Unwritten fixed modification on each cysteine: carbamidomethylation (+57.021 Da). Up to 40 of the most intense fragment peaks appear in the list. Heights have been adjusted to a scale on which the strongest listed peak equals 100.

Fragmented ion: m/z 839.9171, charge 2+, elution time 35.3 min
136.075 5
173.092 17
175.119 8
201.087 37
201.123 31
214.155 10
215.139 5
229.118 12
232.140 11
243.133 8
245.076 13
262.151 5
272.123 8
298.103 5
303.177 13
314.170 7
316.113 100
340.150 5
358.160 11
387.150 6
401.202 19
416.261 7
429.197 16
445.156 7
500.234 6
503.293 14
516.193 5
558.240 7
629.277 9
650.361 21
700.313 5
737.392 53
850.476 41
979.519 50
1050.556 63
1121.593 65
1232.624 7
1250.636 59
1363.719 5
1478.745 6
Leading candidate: AEDIEAAELSFSLAGR
Match confidence: 0.99
Not ruled out: none in contention
Modified residues: none
Elemental formula: C72H115N19O27
Error: -0.8 ppm
Species: Acetivibrio thermocellus
Precursor neutral mass: 1677.820 Da
What each peak is: 316.113 b3, 1121.593 y11, 1050.556 y10, 1250.636 y12, 737.392 y7, 979.519 y9, 850.476 y8, 201.087 b2, 201.123 internal-LS, 650.361 y6, 401.202 a4, 173.092 a2, 429.197 b4, 503.293 y5, 245.076 internal-ED, 303.177 y3, 229.118 internal-DI, 358.160 internal-EDI, 232.140 y2, 629.277 b6, 243.133 internal-IE, 272.123 internal-EAA, 175.119 y1, 416.261 y4, 314.170 internal-IEA, 558.240 b5, 1232.624 y12-18, 1478.745 y14, 215.139 internal-IE-28, 1363.719 y13, 700.313 b7, 340.150 internal-EDI-18, 298.103 b3-18

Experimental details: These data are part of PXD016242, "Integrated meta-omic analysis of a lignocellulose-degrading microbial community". Sample conditions: organism: SEM1b microbial consortium (Ruminiclostridium thermocellum, Coprothermobacter proteolyticus, Methanothermobacter thermautotrophicus and others); material: cells from culture; medium: spruce cellulose medium; time: 18 h. The peptides result from digestion with trypsin. Fragmentation: HCD; instrument: Q Exactive.